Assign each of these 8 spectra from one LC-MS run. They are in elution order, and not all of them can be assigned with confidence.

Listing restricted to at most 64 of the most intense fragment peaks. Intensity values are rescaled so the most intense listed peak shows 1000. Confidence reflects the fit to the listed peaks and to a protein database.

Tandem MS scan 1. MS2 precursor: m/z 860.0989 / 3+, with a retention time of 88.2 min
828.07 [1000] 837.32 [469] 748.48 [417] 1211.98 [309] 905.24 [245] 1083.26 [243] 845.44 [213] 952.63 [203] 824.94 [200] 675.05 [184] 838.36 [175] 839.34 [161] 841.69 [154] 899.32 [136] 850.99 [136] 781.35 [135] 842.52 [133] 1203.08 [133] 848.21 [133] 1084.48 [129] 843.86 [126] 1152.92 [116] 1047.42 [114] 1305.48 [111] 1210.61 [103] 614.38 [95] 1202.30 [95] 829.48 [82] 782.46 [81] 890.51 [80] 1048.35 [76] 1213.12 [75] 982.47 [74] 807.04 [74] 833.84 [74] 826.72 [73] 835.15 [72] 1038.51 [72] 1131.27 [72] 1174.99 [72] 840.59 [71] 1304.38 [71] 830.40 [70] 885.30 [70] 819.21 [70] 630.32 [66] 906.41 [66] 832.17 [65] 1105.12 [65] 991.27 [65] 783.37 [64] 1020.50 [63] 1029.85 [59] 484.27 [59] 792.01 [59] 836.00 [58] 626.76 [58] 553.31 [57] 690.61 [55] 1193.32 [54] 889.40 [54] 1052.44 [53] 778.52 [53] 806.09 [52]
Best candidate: unidentified

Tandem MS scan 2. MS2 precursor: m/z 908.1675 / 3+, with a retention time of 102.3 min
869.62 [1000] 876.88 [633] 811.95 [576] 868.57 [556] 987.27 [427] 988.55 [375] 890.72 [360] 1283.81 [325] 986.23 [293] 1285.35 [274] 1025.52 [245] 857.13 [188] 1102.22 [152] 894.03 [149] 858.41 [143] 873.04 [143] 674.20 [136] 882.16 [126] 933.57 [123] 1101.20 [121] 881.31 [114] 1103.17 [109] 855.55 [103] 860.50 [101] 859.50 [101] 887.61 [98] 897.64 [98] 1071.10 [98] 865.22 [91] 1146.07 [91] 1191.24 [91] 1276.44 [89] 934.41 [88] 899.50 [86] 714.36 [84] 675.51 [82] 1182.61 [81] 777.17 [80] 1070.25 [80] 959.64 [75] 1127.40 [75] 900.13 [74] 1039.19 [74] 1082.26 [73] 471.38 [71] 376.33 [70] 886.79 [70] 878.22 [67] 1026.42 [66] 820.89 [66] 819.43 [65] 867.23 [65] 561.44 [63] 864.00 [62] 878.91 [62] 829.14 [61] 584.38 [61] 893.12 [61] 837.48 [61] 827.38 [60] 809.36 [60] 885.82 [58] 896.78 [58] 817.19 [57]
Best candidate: [TMT6plex]-LQIASDENYK[TMT6plex]DPTN[Deamidated]LQGK[TMT6plex] (0.95)
Formula: C111[13C]12H199N26[15N]3O39
Source protein: Spectrin alpha chain, non-erythrocytic 1 (SPTAN1, Q13813)
Organism: Homo sapiens
Peaks accounted for:
869.62 [1000] [unknown] 876.88 [633] [unknown] 811.95 [576] [y10²⁺] 868.57 [556] [b11²⁺ or y11²⁺] 987.27 [427] [y7] 988.55 [375] [unknown] 890.72 [360] [unknown] 1283.81 [325] [unknown] 986.23 [293] [b7] 1285.35 [274] [unknown] 1025.52 [245] [y14-H2O²⁺ or b14²⁺] 857.13 [188] [b6] 1102.22 [152] [y8] 894.03 [149] [unknown] 858.41 [143] [unknown] 873.04 [143] [unknown] 674.20 [136] [y4] 882.16 [126] [unknown] 933.57 [123] [y12²⁺] 1101.20 [121] [unknown] 881.31 [114] [unknown] 1103.17 [109] [y8 iso1] 855.55 [103] [unknown] 860.50 [101] [unknown] 859.50 [101] [unknown] 887.61 [98] [unknown] 897.64 [98] [unknown] 1071.10 [98] [unknown] 865.22 [91] [unknown] 1146.07 [91] [unknown] 1191.24 [91] [unknown] 1276.44 [89] [unknown] 934.41 [88] [unknown] 899.50 [86] [unknown] 714.36 [84] [unknown] 675.51 [82] [unknown] 1182.61 [81] [unknown] 777.17 [80] [unknown] 1070.25 [80] [y15²⁺] 959.64 [75] [unknown] 1127.40 [75] [unknown] 900.13 [74] [unknown] 1039.19 [74] [unknown] 1082.26 [73] [b8-H2O] 471.38 [71] [unknown] 376.33 [70] [unknown] 886.79 [70] [unknown] 878.22 [67] [unknown] 1026.42 [66] [unknown] 820.89 [66] [unknown] 819.43 [65] [unknown] 867.23 [65] [unknown] 561.44 [63] [unknown] 864.00 [62] [unknown] 878.91 [62] [unknown] 829.14 [61] [unknown] 584.38 [61] [unknown] 893.12 [61] [unknown] 837.48 [61] [unknown] 827.38 [60] [unknown] 809.36 [60] [unknown] 885.82 [58] [unknown] 896.78 [58] [unknown] 817.19 [57] [unknown]

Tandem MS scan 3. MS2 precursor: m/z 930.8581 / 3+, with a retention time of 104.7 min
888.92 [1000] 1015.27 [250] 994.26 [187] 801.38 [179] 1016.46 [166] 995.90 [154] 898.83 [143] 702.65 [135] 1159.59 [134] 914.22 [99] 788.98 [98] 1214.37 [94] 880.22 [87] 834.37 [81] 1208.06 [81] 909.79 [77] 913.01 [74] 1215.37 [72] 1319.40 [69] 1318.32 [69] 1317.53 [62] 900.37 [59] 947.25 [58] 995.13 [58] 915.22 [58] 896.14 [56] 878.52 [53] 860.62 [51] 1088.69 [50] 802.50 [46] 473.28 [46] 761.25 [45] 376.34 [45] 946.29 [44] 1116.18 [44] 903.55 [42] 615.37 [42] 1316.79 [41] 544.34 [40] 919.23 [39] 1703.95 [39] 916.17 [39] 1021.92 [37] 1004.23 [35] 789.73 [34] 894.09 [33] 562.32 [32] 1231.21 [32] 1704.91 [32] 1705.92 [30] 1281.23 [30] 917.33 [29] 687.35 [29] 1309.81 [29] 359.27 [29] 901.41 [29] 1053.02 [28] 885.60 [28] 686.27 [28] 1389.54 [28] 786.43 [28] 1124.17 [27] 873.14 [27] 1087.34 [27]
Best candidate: [TMT6plex]-TAAAAADVN[Deamidated]GFK[TMT6plex]PLSGNEQLK[TMT6plex] (0.98)
Formula: C115[13C]12H207N28[15N]3O38
Source protein: OTU domain-containing protein 4 (OTUD4, Q01804)
Organism: Homo sapiens
Peaks accounted for:
888.92 [1000] [y12²⁺] 1015.27 [250] [b9] 994.26 [187] [unknown] 801.38 [179] [b7] 1016.46 [166] [b9 iso1] 995.90 [154] [y14²⁺] 898.83 [143] [unknown] 702.65 [135] [y15³⁺] 1159.59 [134] [y18²⁺] 914.22 [99] [unknown] 788.98 [98] [b12²⁺] 1214.37 [94] [y9] 880.22 [87] [unknown] 834.37 [81] [unknown] 1208.06 [81] [b20²⁺] 909.79 [77] [unknown] 913.01 [74] [unknown] 1215.37 [72] [y9 iso1] 1319.40 [69] [unknown] 1318.32 [69] [unknown] 1317.53 [62] [unknown] 900.37 [59] [unknown] 947.25 [58] [unknown] 995.13 [58] [unknown] 915.22 [58] [unknown] 896.14 [56] [unknown] 878.52 [53] [unknown] 860.62 [51] [unknown] 1088.69 [50] [y16²⁺] 802.50 [46] [b7 iso1] 473.28 [46] [b3] 761.25 [45] [unknown] 376.34 [45] [unknown] 946.29 [44] [unknown] 1116.18 [44] [unknown] 903.55 [42] [unknown] 615.37 [42] [b5] 1316.79 [41] [unknown] 544.34 [40] [b4] 919.23 [39] [unknown] 1703.95 [39] [unknown] 916.17 [39] [unknown] 1021.92 [37] [unknown] 1004.23 [35] [unknown] 789.73 [34] [unknown] 894.09 [33] [b14²⁺] 562.32 [32] [unknown] 1231.21 [32] [unknown] 1704.91 [32] [unknown] 1705.92 [30] [unknown] 1281.23 [30] [unknown] 917.33 [29] [unknown] 687.35 [29] [unknown] 1309.81 [29] [unknown] 359.27 [29] [unknown] 901.41 [29] [unknown] 1053.02 [28] [y15²⁺] 885.60 [28] [unknown] 686.27 [28] [b6] 1389.54 [28] [unknown] 786.43 [28] [y10²⁺] 1124.17 [27] [y17²⁺] 873.14 [27] [unknown] 1087.34 [27] [b18²⁺]

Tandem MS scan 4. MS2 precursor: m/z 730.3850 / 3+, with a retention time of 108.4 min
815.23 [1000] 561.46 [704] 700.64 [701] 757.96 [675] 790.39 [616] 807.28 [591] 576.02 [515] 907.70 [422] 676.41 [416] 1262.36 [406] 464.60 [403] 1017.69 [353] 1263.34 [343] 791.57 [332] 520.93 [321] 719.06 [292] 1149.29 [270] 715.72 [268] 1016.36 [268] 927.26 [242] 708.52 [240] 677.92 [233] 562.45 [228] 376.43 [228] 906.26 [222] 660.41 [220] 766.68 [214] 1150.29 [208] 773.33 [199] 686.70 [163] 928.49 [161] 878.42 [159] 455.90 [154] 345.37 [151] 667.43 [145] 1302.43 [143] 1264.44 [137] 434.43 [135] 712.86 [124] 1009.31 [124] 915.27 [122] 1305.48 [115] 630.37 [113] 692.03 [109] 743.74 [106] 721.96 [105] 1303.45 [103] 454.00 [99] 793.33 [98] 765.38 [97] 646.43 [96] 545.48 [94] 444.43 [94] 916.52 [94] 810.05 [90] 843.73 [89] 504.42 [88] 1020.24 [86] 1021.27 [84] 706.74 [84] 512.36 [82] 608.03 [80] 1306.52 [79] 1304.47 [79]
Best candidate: [TMT6plex]-GFPEFVNELHNN[Deamidated]GQK[TMT6plex] (0.98)
Formula: C93[13C]8H151N23[15N]2O29
Source protein: Maltase-glucoamylase (MGAM, O43451)
Organism: Homo sapiens
Peaks accounted for:
815.23 [1000] [b12²⁺] 561.46 [704] [y3] 700.64 [701] [b10²⁺] 757.96 [675] [unknown] 790.39 [616] [y5] 807.28 [591] [b5] 576.02 [515] [unknown] 907.70 [422] [b14²⁺] 676.41 [416] [y4] 1262.36 [406] [b9] 464.60 [403] [unknown] 1017.69 [353] [unknown] 1263.34 [343] [b9 iso1] 791.57 [332] [y5 iso1] 520.93 [321] [y7²⁺] 719.06 [292] [unknown] 1149.29 [270] [b8] 715.72 [268] [unknown] 1016.36 [268] [unknown] 927.26 [242] [y6] 708.52 [240] [unknown] 677.92 [233] [unknown] 562.45 [228] [y3 iso1] 376.43 [228] [unknown] 906.26 [222] [b6] 660.41 [220] [b4] 766.68 [214] [unknown] 1150.29 [208] [b8 iso1] 773.33 [199] [y5-NH3] 686.70 [163] [unknown] 928.49 [161] [unknown] 878.42 [159] [y13²⁺ or a6] 455.90 [154] [unknown] 345.37 [151] [unknown] 667.43 [145] [unknown] 1302.43 [143] [unknown] 1264.44 [137] [unknown] 434.43 [135] [unknown] 712.86 [124] [unknown] 1009.31 [124] [unknown] 915.27 [122] [unknown] 1305.48 [115] [unknown] 630.37 [113] [unknown] 692.03 [109] [unknown] 743.74 [106] [unknown] 721.96 [105] [unknown] 1303.45 [103] [unknown] 454.00 [99] [unknown] 793.33 [98] [unknown] 765.38 [97] [y11²⁺] 646.43 [96] [unknown] 545.48 [94] [unknown] 444.43 [94] [unknown] 916.52 [94] [unknown] 810.05 [90] [unknown] 843.73 [89] [b13²⁺] 504.42 [88] [unknown] 1020.24 [86] [b7] 1021.27 [84] [unknown] 706.74 [84] [unknown] 512.36 [82] [unknown] 608.03 [80] [unknown] 1306.52 [79] [unknown] 1304.47 [79] [unknown]

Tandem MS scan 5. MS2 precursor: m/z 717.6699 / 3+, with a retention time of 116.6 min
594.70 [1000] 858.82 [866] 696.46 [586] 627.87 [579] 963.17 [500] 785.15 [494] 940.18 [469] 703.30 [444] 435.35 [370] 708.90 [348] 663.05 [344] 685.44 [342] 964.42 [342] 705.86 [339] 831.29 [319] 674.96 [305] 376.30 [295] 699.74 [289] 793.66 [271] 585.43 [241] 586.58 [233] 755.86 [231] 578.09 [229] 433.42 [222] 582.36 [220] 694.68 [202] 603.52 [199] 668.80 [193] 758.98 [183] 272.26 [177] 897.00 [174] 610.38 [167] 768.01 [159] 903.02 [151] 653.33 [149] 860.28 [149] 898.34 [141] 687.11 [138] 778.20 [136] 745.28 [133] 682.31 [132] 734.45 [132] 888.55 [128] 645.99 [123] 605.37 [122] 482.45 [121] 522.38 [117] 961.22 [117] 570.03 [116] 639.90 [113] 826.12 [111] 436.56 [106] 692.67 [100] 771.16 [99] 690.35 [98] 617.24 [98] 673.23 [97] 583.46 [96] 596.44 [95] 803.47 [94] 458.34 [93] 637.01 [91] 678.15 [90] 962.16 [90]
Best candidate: [TMT6plex]-EVFENDPETDYFYPR picked at isotope +1 (0.99)
Formula: C96[13C]4H137N20[15N]O32
Source protein: Growth arrest-specific protein 6 (GAS6, Q14393)
Organism: Homo sapiens
Peaks accounted for:
594.70 [1000] [y9²⁺] 858.82 [866] [b12²⁺] 696.46 [586] [unknown] 627.87 [579] [unknown] 963.17 [500] [unknown] 785.15 [494] [b11²⁺] 940.18 [469] [b13²⁺] 703.30 [444] [b10²⁺] 435.35 [370] [y3] 708.90 [348] [y11²⁺] 663.05 [344] [unknown] 685.44 [342] [unknown] 964.42 [342] [unknown] 705.86 [339] [unknown] 831.29 [319] [unknown] 674.96 [305] [unknown] 376.30 [295] [unknown] 699.74 [289] [unknown] 793.66 [271] [unknown] 585.43 [241] [unknown] 586.58 [233] [unknown] 755.86 [231] [unknown] 578.09 [229] [unknown] 433.42 [222] [unknown] 582.36 [220] [y4] 694.68 [202] [unknown] 603.52 [199] [unknown] 668.80 [193] [unknown] 758.98 [183] [unknown] 272.26 [177] [y2] 897.00 [174] [unknown] 610.38 [167] [unknown] 768.01 [159] [unknown] 903.02 [151] [unknown] 653.33 [149] [unknown] 860.28 [149] [y6] 898.34 [141] [unknown] 687.11 [138] [unknown] 778.20 [136] [unknown] 745.28 [133] [y5] 682.31 [132] [unknown] 734.45 [132] [b4] 888.55 [128] [unknown] 645.99 [123] [b9²⁺] 605.37 [122] [b3] 482.45 [121] [unknown] 522.38 [117] [unknown] 961.22 [117] [unknown] 570.03 [116] [unknown] 639.90 [113] [unknown] 826.12 [111] [unknown] 436.56 [106] [unknown] 692.67 [100] [unknown] 771.16 [99] [unknown] 690.35 [98] [unknown] 617.24 [98] [unknown] 673.23 [97] [unknown] 583.46 [96] [y4 iso1] 596.44 [95] [unknown] 803.47 [94] [unknown] 458.34 [93] [b2] 637.01 [91] [unknown] 678.15 [90] [unknown] 962.16 [90] [unknown]

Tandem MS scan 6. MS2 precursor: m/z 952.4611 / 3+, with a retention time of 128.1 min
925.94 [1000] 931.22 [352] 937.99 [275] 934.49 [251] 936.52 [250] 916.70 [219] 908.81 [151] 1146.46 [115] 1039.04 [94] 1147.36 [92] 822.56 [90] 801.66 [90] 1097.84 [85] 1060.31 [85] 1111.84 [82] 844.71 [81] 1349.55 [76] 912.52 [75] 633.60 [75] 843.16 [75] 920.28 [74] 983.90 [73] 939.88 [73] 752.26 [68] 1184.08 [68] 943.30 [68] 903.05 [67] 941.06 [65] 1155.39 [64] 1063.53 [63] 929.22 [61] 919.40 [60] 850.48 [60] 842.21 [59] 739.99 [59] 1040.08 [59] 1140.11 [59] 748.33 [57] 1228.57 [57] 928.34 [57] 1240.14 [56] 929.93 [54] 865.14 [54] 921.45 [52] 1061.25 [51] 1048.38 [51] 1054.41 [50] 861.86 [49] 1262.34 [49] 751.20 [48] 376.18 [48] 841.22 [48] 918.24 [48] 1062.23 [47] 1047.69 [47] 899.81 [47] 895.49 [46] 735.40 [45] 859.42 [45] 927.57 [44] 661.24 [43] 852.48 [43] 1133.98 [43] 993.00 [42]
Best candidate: no confident match

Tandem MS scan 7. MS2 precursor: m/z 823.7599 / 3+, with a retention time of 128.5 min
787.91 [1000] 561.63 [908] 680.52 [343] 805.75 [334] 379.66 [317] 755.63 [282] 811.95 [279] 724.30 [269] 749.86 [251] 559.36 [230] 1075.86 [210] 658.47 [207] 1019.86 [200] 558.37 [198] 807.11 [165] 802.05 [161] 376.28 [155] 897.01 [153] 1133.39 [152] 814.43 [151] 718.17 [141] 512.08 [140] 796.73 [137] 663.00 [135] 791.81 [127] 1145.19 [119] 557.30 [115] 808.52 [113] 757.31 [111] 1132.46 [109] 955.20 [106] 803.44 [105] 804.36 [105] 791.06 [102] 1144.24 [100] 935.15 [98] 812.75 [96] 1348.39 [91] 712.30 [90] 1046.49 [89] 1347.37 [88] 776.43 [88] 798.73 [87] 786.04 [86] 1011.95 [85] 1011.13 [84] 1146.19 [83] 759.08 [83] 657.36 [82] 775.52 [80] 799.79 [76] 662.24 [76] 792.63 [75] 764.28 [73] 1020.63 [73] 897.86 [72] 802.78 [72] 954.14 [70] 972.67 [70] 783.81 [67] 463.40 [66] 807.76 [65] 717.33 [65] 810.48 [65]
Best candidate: [TMT6plex]-K[TMT6plex]AVPPAVPTDDGWDNQNW picked at isotope +1 (0.90); [TMT6plex]-K[TMT6plex]AVPPAVPTDDGWDN[Deamidated]QNW (0.05)
Formula: C106[13C]8H168N26[15N]2O33
Source protein: ADP-ribosylation factor GTPase-activating protein 1 (ARFGAP1, Q8N6T3)
Organism: Homo sapiens
Peaks accounted for, assuming the first:
787.91 [1000] [unknown] 561.63 [908] [b7²⁺] 680.52 [343] [unknown] 805.75 [334] [unknown] 379.66 [317] [b3²⁺] 755.63 [282] [unknown] 811.95 [279] [unknown] 724.30 [269] [unknown] 749.86 [251] [unknown] 559.36 [230] [a1] 1075.86 [210] [b16²⁺] 658.47 [207] [b2] 1019.86 [200] [unknown] 558.37 [198] [unknown] 807.11 [165] [unknown] 802.05 [161] [unknown] 376.28 [155] [unknown] 897.01 [153] [b13²⁺] 1133.39 [152] [unknown] 814.43 [151] [unknown] 718.17 [141] [b10²⁺] 512.08 [140] [b6²⁺] 796.73 [137] [unknown] 663.00 [135] [unknown] 791.81 [127] [unknown] 1145.19 [119] [unknown] 557.30 [115] [unknown] 808.52 [113] [unknown] 757.31 [111] [unknown] 1132.46 [109] [b17²⁺ or y9-NH3] 955.20 [106] [unknown] 803.44 [105] [unknown] 804.36 [105] [unknown] 791.06 [102] [unknown] 1144.24 [100] [unknown] 935.15 [98] [unknown] 812.75 [96] [unknown] 1348.39 [91] [y11 iso1] 712.30 [90] [unknown] 1046.49 [89] [unknown] 1347.37 [88] [y11] 776.43 [88] [unknown] 798.73 [87] [unknown] 786.04 [86] [unknown] 1011.95 [85] [b15²⁺] 1011.13 [84] [unknown] 1146.19 [83] [unknown] 759.08 [83] [unknown] 657.36 [82] [unknown] 775.52 [80] [b11²⁺] 799.79 [76] [unknown] 662.24 [76] [unknown] 792.63 [75] [unknown] 764.28 [73] [unknown] 1020.63 [73] [unknown] 897.86 [72] [unknown] 802.78 [72] [unknown] 954.14 [70] [unknown] 972.67 [70] [unknown] 783.81 [67] [unknown] 463.40 [66] [unknown] 807.76 [65] [unknown] 717.33 [65] [unknown] 810.48 [65] [unknown]

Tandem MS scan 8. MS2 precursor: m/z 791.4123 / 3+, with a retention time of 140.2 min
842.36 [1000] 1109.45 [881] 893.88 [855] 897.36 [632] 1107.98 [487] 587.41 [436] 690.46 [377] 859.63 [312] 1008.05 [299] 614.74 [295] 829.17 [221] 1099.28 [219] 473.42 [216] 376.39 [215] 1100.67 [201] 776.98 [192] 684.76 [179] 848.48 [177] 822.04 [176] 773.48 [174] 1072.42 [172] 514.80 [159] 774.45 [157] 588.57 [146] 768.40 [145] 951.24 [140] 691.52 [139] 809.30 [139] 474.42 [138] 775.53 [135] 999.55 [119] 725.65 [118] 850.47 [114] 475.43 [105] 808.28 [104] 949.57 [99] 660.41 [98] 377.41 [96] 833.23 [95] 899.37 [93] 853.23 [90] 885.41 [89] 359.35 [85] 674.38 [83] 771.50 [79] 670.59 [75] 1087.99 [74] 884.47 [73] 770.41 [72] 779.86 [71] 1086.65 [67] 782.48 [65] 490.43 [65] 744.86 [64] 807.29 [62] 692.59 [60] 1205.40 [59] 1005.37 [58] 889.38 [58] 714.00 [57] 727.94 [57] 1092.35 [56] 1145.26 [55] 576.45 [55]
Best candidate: [TMT6plex]-ELDSLQTEAESLDNTVK[TMT6plex] and a sodium ion in place of a proton (+21.982 Da), position not fixed by the fragments (0.90)
Source protein: Laminin subunit beta-1 (LAMB1, P07942)
Organism: Homo sapiens
Peaks accounted for:
842.36 [1000] [b13²⁺] 1109.45 [881] [unknown] 893.88 [855] [y14²⁺] 897.36 [632] [unknown] 1107.98 [487] [unknown] 587.41 [436] [b3] 690.46 [377] [y4] 859.63 [312] [unknown] 1008.05 [299] [unknown] 614.74 [295] [y9²⁺] 829.17 [221] [unknown] 1099.28 [219] [unknown] 473.42 [216] [unknown] 376.39 [215] [y1] 1100.67 [201] [unknown] 776.98 [192] [unknown] 684.76 [179] [b10²⁺] 848.48 [177] [unknown] 822.04 [176] [unknown] 773.48 [174] [unknown] 1072.42 [172] [unknown] 514.80 [159] [unknown] 774.45 [157] [unknown] 588.57 [146] [b3 iso1] 768.40 [145] [unknown] 951.24 [140] [y15²⁺] 691.52 [139] [y4 iso1] 809.30 [139] [unknown] 474.42 [138] [unknown] 775.53 [135] [unknown] 999.55 [119] [unknown] 725.65 [118] [unknown] 850.47 [114] [unknown] 475.43 [105] [unknown] 808.28 [104] [unknown] 949.57 [99] [b15²⁺] 660.41 [98] [unknown] 377.41 [96] [unknown] 833.23 [95] [b13-H2O²⁺] 899.37 [93] [b14²⁺] 853.23 [90] [unknown] 885.41 [89] [unknown] 359.35 [85] [b1 or y1-NH3] 674.38 [83] [b4] 771.50 [79] [unknown] 670.59 [75] [unknown] 1087.99 [74] [unknown] 884.47 [73] [y14-H2O²⁺] 770.41 [72] [unknown] 779.86 [71] [unknown] 1086.65 [67] [unknown] 782.48 [65] [unknown] 490.43 [65] [unknown] 744.86 [64] [unknown] 807.29 [62] [unknown] 692.59 [60] [unknown] 1205.40 [59] [unknown] 1005.37 [58] [unknown] 889.38 [58] [unknown] 714.00 [57] [unknown] 727.94 [57] [b11²⁺] 1092.35 [56] [unknown] 1145.26 [55] [unknown] 576.45 [55] [y3]

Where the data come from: This sample is of Homo sapiens origin. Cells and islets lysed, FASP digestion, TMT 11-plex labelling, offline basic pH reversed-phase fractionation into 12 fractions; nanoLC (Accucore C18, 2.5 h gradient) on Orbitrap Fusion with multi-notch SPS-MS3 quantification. The protease used was trypsin. These are CID spectra acquired on Orbitrap Fusion. Fragment tolerance: 0.5 m/z.